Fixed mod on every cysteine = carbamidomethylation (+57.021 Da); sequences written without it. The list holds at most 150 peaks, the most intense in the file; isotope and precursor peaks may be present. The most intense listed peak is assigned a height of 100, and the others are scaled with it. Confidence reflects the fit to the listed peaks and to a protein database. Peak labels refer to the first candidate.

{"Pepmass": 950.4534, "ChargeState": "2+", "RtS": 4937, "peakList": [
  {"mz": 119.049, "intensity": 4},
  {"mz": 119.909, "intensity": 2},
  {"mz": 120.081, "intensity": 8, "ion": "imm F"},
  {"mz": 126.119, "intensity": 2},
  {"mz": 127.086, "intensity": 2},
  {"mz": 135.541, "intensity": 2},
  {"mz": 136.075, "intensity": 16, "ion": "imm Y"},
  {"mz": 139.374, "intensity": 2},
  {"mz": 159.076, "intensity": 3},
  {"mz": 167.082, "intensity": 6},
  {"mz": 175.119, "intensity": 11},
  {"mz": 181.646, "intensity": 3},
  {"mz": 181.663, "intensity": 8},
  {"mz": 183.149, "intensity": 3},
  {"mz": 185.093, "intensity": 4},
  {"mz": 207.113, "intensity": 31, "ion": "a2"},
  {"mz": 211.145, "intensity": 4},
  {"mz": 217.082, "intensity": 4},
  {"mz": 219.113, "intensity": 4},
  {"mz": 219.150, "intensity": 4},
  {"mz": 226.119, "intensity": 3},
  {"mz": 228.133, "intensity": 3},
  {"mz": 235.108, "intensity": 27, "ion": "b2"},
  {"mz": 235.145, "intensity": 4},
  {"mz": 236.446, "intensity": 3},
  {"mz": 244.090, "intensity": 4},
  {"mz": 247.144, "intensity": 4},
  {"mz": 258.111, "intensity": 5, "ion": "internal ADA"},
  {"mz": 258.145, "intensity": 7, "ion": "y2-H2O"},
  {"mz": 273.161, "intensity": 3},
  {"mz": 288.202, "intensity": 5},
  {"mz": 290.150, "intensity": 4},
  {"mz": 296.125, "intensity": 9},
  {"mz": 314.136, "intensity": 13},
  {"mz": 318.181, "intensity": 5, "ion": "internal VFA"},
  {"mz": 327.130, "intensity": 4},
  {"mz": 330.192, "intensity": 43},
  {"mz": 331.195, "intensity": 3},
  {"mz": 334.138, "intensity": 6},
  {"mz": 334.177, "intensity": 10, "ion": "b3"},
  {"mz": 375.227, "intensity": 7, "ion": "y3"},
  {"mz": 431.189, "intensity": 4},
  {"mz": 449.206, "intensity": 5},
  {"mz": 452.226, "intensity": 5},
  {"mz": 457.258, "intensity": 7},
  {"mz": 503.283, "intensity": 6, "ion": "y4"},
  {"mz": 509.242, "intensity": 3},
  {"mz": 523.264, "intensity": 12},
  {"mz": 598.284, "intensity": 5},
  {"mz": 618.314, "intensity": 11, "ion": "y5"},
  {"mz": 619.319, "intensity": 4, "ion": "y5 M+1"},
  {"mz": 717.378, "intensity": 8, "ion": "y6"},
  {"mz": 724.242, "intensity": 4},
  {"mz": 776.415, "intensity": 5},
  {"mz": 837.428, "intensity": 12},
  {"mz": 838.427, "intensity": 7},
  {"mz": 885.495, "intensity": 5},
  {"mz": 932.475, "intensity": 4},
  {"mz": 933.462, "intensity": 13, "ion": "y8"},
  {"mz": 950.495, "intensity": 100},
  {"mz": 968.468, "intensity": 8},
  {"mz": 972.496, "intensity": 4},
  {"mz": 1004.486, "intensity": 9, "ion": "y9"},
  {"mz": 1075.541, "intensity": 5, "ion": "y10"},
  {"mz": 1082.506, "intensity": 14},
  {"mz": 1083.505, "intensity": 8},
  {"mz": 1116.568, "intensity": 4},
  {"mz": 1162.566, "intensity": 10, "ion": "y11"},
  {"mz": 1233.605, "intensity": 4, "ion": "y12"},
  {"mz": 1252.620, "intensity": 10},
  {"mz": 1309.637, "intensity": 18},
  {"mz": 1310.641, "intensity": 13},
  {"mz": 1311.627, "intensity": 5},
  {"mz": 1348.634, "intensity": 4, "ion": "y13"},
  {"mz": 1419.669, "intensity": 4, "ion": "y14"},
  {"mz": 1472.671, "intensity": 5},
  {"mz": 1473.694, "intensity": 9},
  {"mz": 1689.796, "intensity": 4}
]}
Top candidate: AYVFADASAASEVDQVEK - 99%
PTMs: none | Calculated mass: 1898.8898 Da | Precursor mass error: +1.3 ppm | Intensity explained: 30% | Backbone bonds with an ion: 13 of 17 | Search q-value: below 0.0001 | Protein: HTH-type transcriptional repressor KstR (kstR, P96856) | Organism: Mycobacterium tuberculosis | Residues whose order the peaks leave open: A1-Y2, S11-E12, V16-K18
Likely co-fragmented peptide: IPSEYGGLNMSQVAYNR (2+), giving 175.119 y1; 211.145 b2; 452.226 y3; 523.264 y4; 837.428 y7; 968.468 y8; 1082.506 y9; 1252.620 y11; 1309.637 y12

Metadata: Species sampled: Mycobacterium tuberculosis H37Rv. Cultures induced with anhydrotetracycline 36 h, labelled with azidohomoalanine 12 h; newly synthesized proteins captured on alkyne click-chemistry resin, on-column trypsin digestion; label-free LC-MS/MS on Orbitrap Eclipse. Digestion: trypsin. The mass spectrometer was Orbitrap Eclipse.